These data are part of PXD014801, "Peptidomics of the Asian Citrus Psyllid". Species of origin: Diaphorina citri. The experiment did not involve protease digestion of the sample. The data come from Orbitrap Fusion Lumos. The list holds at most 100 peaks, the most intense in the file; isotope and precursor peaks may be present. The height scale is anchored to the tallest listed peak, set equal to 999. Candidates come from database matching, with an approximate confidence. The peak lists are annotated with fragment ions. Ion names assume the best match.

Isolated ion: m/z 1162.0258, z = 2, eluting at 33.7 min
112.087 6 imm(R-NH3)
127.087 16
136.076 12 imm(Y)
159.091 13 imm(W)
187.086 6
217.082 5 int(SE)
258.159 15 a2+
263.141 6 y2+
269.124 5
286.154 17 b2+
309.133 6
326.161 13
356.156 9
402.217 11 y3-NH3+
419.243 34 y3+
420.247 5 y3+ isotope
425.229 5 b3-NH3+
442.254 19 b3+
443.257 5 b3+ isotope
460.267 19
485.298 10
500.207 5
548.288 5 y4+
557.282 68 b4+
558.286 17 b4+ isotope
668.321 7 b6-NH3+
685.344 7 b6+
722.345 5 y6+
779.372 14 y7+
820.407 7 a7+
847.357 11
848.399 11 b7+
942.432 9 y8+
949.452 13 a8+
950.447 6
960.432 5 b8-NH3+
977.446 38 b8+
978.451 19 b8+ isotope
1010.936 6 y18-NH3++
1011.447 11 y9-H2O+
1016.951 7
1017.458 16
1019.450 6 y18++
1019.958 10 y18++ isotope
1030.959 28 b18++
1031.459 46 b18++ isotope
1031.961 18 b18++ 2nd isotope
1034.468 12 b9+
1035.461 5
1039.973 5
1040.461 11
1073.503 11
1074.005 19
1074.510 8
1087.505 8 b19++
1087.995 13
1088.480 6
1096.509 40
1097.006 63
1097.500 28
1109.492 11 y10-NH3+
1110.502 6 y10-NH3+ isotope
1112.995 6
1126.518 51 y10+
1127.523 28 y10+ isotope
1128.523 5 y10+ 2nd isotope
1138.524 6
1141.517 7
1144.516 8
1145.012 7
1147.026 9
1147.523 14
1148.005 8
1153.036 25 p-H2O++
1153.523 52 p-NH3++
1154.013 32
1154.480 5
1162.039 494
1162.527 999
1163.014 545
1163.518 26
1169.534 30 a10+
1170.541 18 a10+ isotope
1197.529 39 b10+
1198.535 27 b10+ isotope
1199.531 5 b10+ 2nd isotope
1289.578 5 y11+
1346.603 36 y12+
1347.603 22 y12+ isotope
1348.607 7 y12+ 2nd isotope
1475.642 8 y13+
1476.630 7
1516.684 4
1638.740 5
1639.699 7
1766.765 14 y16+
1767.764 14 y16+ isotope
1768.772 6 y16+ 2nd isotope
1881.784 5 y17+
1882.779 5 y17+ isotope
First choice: VWRDGAYEGYPSYGSSERLM
How sure: confident, 99%
Other possibilities: none close
Modifications: none | Theoretical neutral mass: 2322.0375 Da | Cleavages seen: 15 of 19 | Protein's organism: Diaphorina citri | Precursor neutral mass: 2322.037 Da | Order not fixed by the main ion series: V1-W2, G5-A6, P11-S12